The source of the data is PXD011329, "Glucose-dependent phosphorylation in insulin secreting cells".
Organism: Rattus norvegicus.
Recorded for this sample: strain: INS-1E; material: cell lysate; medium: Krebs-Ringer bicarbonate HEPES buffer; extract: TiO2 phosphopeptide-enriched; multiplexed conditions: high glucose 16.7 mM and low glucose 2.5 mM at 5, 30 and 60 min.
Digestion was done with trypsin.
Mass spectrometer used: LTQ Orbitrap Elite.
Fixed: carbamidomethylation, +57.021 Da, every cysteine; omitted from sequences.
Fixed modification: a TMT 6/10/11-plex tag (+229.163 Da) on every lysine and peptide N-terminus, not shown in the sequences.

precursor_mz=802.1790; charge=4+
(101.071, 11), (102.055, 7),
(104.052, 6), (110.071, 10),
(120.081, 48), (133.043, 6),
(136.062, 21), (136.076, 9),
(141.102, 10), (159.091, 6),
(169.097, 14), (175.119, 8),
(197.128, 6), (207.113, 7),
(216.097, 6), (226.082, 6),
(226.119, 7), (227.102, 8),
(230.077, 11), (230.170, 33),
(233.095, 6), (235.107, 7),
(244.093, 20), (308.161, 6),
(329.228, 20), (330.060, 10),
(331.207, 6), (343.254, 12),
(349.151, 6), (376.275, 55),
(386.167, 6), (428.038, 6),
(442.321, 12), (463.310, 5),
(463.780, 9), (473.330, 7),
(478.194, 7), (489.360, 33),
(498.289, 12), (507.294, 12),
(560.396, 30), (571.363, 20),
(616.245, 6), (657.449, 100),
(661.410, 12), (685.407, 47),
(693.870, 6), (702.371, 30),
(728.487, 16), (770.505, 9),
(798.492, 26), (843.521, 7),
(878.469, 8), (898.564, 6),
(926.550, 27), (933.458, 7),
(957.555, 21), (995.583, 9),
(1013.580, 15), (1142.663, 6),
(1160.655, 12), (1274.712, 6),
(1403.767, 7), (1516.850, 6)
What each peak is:
| m/z | ion |
|---|---|
| 376.275 | y1 |
| 489.360 | y2 |
| 560.396 | y3 |
| 657.449 | y4 |
| 329.228 | y4++ |
| 728.487 | y5 |
| 957.555 | y7 |
| 693.870 | y12++ |
| 343.254 | b1 |
| 442.321 | b2 |
| 571.363 | b3 |
| 685.407 | b4 |
| 798.492 | b5 |
| 926.550 | b6 |
| 1013.580 | b7 |
| 1160.655 | b8 |
| 141.102 | AP-CO internal |
| 169.097 | AP internal |
| 207.113 | SF-CO internal |
| 216.097 | QS internal |
| 226.082 | EN-H2O internal |
| 230.077 | ND internal |
| 233.095 | MT internal |
| 235.107 | SF internal |
| 244.093 | EN internal |
| 349.151 | SFN internal |
| 386.167 | DGVN internal |
| 478.194 | SFNE internal |
| 101.071 | Imm-Q |
| 102.055 | Imm-E |
| 104.052 | Imm-M |
| 120.081 | Imm-F |
| 230.170 | whole tag |
Rank 1: IVENLQSFNEITAMTGDGVNDAPALK (prob. 99%)
Mods: only the fixed ones
Theoretical neutral mass: 3204.6742 Da
Precursor error: +3.9 ppm
Share of listed intensity explained: 71%
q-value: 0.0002
From protein: Sarcoplasmic/endoplasmic reticulum calcium ATPase 3 (Atp2a3, P18596)
Protein positions: 687-712
Order taken from the database: N9-M14, T15-V19, N20-D21